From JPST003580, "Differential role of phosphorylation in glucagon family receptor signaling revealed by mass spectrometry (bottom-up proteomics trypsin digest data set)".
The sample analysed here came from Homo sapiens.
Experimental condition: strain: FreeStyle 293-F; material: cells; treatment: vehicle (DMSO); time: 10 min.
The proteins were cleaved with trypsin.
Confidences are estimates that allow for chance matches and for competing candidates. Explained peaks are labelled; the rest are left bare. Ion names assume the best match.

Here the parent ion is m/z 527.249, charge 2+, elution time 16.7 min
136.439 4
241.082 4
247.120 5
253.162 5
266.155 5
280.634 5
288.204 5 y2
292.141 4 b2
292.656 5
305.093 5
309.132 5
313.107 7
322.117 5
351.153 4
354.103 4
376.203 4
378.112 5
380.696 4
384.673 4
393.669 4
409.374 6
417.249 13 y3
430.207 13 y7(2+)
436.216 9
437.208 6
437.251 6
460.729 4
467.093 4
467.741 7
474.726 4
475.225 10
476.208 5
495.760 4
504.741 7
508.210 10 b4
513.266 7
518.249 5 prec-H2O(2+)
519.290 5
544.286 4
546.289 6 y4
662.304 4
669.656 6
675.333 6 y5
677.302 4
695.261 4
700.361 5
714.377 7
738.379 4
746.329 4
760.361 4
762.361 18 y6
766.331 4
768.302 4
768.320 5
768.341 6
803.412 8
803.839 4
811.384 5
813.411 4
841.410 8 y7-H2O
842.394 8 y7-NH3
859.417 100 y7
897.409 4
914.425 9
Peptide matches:
- [Carbamidomethyl]-HPSEEELR | leaning
- H[Carbamidomethyl]PSEEELR | doubtful
The doubt is over which residue is modified.
Precursor neutral mass: 1052.483 Da